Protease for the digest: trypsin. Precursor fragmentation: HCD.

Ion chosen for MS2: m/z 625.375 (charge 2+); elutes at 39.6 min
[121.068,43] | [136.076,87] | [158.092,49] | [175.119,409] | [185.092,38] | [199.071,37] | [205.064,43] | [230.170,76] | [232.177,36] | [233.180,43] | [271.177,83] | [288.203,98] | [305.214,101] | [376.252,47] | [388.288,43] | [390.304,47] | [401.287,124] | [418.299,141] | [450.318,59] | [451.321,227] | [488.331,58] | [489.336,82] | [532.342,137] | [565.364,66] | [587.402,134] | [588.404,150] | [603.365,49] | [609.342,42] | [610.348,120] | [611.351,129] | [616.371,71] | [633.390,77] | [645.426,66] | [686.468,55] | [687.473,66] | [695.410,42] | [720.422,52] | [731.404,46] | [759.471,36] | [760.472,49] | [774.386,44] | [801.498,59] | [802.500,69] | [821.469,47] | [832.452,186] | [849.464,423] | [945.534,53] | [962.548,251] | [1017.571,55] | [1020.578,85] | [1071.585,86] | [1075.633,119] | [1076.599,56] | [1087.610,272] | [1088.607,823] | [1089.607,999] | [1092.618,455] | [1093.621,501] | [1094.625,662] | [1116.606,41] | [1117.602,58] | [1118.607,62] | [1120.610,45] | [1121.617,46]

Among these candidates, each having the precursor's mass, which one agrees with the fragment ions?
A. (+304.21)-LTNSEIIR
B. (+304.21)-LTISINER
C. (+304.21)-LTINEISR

A fits best. Ion matches (b and y): 11 for A, 5 for B and 5 for C.

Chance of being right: 99%
What each peak is:
ion	m/z
y1-NH3	158.092
y1	175.119
y2-NH3	271.177
y2	288.203
tag ion	305.214
a1	390.304
y3	401.287
b1	418.299
prec-H2O++	616.371
b3	633.390
b4	720.422
y6	731.404
a5	821.469
y7	832.452
b5	849.464
b6	962.548
b7	1075.633